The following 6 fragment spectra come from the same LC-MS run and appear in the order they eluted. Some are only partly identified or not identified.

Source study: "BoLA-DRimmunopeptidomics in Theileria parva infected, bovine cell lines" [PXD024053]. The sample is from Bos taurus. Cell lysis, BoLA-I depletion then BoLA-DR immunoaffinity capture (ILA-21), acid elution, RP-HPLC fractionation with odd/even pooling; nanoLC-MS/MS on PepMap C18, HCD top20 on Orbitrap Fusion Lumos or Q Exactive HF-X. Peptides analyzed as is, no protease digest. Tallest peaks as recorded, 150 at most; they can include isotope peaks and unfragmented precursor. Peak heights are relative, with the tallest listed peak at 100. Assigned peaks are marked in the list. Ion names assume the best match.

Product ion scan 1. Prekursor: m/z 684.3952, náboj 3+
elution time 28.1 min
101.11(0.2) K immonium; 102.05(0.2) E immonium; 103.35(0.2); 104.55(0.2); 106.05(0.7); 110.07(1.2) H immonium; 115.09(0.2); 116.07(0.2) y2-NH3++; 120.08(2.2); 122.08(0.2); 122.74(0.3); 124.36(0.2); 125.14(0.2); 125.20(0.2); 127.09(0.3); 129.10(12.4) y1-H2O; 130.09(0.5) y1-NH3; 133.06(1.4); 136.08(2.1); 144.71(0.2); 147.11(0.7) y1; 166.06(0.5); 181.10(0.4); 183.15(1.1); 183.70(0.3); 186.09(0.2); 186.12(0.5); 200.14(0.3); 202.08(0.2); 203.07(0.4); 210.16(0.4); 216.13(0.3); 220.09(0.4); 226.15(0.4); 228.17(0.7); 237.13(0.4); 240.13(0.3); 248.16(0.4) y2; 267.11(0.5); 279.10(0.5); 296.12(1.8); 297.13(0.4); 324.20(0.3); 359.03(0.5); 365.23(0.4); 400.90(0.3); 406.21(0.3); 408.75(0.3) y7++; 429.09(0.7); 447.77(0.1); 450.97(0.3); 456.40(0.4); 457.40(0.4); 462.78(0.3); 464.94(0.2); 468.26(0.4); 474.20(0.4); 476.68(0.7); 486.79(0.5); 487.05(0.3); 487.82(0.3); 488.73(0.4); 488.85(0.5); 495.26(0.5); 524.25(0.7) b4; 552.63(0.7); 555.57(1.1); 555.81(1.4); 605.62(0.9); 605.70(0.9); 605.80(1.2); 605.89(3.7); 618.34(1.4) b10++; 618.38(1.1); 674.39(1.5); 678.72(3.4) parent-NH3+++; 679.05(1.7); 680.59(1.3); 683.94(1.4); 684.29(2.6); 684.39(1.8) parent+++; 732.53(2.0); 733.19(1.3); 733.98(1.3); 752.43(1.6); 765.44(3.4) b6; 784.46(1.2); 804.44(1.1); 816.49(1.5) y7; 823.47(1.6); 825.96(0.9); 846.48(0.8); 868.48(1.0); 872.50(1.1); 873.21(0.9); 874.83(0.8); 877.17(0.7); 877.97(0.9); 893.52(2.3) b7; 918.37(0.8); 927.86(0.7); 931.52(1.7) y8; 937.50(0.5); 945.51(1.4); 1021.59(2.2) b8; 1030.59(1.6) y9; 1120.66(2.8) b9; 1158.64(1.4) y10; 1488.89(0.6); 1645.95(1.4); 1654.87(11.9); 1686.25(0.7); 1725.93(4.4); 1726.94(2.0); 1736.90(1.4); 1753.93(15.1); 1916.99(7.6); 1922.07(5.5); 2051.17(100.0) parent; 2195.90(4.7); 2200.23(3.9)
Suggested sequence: RTHEIKKQVDGLIRETK, probability 90%
Chemical formula: C88H155N29O27 | Residues the ladder does not order: R1-E4, I5-K6, G11-E15

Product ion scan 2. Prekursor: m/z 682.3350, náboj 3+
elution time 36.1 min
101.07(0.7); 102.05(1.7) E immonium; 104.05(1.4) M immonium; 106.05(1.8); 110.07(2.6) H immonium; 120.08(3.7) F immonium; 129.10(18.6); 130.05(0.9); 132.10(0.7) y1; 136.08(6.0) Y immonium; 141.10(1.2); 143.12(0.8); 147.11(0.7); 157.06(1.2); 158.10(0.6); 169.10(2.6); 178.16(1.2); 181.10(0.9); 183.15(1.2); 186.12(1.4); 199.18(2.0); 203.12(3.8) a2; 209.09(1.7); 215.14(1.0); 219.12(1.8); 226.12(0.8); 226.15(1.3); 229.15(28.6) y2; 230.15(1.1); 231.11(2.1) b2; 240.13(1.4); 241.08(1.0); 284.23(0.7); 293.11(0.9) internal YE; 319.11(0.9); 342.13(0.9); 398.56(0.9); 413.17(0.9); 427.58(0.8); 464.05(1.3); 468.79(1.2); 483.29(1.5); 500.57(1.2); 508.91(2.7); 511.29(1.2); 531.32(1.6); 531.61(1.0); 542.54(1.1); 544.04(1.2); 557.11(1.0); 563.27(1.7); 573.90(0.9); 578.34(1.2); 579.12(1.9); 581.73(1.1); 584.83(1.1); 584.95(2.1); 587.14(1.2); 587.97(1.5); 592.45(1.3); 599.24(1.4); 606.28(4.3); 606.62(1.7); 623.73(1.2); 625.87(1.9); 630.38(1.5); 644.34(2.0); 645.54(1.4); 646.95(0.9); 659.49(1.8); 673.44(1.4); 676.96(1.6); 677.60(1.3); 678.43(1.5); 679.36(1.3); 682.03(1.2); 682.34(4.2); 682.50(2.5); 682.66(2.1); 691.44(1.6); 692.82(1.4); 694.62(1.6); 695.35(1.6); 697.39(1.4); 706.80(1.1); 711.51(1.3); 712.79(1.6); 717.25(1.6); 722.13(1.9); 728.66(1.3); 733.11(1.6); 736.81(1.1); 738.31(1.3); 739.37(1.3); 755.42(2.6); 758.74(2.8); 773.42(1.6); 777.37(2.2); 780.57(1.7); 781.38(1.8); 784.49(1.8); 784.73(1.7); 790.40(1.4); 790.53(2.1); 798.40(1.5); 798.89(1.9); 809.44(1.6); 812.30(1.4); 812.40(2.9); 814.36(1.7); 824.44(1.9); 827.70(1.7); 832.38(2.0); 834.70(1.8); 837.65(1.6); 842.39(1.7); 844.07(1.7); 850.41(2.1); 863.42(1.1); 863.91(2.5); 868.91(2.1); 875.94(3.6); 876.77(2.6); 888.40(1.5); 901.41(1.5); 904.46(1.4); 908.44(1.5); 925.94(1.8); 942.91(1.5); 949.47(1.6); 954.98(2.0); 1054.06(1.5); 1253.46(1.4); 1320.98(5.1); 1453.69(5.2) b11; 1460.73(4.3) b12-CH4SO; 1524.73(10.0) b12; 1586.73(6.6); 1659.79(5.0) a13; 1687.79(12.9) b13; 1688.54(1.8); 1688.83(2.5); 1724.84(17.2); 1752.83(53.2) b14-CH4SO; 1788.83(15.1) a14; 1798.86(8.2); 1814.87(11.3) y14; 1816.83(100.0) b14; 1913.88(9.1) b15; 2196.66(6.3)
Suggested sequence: MVVEFRHM[+15.9949]RNHAYEPL, probability 65%; M[+15.9949]VVEFRHMRNHAYEPL, probability 25%
Species: Bos taurus

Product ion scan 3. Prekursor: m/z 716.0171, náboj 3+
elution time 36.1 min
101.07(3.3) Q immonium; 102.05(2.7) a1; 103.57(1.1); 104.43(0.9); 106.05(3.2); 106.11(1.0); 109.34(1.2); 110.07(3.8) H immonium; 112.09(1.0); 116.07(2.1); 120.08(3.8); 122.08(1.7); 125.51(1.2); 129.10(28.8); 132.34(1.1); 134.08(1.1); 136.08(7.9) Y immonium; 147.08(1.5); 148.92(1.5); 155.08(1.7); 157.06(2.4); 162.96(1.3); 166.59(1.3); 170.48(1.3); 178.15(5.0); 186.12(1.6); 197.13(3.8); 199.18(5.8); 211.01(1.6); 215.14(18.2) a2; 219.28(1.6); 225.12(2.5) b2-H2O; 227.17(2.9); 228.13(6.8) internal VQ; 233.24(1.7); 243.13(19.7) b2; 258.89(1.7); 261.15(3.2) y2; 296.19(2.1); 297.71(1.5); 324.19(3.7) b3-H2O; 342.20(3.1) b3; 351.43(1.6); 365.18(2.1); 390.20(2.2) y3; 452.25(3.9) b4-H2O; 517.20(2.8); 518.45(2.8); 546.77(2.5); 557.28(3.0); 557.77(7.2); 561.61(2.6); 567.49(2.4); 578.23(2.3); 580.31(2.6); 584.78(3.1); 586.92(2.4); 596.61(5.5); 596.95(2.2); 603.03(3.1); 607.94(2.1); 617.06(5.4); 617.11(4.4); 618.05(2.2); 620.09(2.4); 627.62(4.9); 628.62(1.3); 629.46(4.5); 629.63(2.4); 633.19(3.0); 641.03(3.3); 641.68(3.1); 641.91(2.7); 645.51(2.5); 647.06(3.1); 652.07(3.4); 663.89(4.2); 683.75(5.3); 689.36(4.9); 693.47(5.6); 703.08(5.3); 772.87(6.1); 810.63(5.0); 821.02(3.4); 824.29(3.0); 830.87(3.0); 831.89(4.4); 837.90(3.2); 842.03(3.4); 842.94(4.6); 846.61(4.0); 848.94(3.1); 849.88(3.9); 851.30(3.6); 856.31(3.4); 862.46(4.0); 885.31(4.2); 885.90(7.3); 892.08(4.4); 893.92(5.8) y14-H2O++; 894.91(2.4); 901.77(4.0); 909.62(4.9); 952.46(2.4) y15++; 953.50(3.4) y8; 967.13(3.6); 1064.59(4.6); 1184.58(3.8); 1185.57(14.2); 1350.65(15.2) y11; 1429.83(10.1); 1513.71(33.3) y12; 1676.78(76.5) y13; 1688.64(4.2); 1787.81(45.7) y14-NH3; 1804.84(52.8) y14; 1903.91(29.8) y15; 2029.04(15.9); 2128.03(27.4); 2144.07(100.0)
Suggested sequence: ELVQYYMEHHGQLKEKN, probability 99%
Chemical formula: C95H144N26O29S | Species: Bos taurus | Residues the ladder does not order: E1-L2, M7-H9, H10-K14, K16-N17

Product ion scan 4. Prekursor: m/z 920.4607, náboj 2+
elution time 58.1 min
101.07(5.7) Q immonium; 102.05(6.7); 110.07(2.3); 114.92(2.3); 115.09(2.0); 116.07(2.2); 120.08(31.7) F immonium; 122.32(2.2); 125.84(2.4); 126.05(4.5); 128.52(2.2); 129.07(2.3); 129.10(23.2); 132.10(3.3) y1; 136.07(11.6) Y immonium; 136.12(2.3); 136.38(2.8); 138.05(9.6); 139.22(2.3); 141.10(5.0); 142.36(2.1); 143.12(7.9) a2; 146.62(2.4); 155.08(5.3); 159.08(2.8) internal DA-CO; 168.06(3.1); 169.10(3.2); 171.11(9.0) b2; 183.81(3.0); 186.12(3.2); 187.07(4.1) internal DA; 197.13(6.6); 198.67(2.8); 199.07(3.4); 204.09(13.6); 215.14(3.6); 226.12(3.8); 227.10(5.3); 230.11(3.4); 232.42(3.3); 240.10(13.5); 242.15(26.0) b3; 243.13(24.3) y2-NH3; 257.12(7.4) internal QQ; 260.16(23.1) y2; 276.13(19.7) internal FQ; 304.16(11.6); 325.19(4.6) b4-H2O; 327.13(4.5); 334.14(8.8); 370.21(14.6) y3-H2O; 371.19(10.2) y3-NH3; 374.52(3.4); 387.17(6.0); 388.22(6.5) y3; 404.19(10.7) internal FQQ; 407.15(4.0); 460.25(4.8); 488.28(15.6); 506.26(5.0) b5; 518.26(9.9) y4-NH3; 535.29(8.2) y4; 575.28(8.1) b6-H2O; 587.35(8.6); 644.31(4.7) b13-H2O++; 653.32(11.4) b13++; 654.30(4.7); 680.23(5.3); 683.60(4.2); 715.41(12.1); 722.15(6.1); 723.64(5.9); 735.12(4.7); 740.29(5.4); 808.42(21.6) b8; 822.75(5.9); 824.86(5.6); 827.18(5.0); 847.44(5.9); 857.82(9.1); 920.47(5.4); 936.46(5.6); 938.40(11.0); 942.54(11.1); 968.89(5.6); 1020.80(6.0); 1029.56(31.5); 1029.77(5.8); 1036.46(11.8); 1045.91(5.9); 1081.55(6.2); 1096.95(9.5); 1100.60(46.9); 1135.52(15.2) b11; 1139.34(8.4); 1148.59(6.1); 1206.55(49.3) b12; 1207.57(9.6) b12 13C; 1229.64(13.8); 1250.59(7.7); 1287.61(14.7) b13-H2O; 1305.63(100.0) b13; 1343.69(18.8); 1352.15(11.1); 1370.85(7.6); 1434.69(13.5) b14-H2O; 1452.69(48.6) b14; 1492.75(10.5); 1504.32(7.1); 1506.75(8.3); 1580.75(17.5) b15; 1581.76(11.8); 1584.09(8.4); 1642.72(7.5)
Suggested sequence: GIATYSKSPDDAVFQQI, probability 99%
Chemical formula: C82H126N20O28 | Species: Bos taurus | Residues the ladder does not order: G1-I2, T4-Y5, S6-S8, P9-D11

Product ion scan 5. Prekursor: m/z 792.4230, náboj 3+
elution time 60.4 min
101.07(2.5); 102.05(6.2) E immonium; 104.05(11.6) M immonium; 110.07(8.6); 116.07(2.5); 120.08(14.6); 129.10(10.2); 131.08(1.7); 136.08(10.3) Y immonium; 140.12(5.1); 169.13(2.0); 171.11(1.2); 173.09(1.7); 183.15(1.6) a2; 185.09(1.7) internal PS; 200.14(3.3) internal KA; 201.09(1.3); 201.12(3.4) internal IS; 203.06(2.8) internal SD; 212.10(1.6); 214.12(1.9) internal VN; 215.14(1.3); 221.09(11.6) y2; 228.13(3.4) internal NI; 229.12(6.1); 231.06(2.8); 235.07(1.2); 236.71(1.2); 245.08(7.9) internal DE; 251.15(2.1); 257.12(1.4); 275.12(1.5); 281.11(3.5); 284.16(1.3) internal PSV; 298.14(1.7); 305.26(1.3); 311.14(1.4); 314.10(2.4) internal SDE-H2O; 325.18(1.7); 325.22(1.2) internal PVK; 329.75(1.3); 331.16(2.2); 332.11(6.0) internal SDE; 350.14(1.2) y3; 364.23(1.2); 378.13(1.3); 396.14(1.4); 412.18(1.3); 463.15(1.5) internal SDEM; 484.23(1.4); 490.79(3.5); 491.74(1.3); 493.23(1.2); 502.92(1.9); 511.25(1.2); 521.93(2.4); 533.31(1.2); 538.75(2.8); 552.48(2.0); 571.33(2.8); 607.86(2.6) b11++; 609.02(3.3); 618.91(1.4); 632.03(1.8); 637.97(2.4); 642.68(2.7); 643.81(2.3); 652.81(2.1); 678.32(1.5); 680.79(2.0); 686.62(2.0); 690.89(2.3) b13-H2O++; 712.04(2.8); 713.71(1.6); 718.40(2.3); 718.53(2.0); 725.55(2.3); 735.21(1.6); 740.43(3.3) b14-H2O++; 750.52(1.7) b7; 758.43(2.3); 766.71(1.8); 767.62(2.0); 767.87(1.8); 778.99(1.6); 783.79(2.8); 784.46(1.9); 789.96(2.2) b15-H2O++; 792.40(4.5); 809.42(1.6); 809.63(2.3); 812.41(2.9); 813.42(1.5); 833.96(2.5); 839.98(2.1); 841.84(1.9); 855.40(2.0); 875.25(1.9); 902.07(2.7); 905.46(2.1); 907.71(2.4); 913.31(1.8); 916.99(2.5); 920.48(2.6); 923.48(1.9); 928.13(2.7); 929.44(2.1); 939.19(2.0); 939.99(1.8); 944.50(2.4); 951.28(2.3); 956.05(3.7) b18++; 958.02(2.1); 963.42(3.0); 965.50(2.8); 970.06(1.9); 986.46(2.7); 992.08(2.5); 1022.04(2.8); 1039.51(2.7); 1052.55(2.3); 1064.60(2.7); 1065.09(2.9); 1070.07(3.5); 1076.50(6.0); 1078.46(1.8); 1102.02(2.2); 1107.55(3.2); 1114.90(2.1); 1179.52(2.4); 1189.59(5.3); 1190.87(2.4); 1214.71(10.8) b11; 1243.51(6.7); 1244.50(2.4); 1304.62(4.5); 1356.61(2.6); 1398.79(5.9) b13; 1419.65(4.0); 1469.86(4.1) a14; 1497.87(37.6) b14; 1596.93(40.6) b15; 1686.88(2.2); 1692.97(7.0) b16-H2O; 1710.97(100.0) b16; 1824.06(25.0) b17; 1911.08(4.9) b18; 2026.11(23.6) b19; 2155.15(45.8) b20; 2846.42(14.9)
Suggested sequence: IPVKALKYSVDPSVVNISDEMA, probability 90%
Chemical formula: C106H175N25O34S | Species: Bos taurus | Residues the ladder does not order: I1-K7, Y8-D11, P12-S13, M21-A22

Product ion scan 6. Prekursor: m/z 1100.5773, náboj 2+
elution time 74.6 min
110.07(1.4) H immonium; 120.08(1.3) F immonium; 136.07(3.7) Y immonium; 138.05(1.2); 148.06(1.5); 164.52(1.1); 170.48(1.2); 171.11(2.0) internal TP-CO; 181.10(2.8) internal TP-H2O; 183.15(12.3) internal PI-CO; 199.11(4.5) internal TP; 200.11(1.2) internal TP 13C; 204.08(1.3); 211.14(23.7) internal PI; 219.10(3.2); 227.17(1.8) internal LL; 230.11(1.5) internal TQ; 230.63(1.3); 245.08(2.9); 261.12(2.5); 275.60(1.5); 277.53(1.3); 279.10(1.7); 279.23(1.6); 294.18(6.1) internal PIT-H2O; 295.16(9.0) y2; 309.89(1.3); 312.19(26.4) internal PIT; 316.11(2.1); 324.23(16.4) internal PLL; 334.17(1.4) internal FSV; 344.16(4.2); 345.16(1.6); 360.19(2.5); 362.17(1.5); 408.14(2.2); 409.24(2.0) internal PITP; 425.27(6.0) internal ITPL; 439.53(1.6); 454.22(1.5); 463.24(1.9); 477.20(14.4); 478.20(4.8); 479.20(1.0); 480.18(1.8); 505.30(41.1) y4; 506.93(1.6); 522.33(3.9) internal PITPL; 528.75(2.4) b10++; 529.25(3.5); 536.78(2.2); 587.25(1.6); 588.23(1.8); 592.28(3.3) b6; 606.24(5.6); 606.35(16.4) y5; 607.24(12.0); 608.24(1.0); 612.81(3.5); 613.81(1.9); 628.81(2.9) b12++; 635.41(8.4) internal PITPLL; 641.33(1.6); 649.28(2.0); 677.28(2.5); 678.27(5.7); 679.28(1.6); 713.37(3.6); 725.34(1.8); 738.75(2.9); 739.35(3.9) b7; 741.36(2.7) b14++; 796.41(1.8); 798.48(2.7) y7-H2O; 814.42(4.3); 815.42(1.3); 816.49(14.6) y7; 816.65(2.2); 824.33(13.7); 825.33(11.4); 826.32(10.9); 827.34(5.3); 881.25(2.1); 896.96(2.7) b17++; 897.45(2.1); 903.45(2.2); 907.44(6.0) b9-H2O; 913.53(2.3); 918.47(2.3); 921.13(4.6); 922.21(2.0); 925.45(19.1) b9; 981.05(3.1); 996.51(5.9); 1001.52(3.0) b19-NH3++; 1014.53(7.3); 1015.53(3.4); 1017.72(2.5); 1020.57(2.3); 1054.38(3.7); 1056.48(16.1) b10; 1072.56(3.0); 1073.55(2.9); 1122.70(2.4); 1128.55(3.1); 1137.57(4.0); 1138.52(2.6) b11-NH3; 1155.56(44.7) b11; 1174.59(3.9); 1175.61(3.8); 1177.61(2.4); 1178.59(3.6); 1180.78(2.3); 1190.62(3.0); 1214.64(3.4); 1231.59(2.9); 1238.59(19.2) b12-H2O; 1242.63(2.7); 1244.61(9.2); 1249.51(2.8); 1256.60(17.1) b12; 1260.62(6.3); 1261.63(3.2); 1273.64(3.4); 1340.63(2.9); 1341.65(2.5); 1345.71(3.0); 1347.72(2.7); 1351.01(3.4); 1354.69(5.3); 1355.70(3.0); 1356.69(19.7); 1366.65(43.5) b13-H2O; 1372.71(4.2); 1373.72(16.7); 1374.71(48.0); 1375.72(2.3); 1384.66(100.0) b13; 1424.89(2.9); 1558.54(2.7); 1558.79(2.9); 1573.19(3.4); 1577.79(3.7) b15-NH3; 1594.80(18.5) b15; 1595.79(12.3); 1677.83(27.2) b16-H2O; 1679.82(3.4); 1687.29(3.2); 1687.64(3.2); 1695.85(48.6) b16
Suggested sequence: APQGHTFSVMVTQPITPLLY, probability 99%
Chemical formula: C102H158N24O28S | Residues the ladder does not order: A1-T6, S8-V9, L19-Y20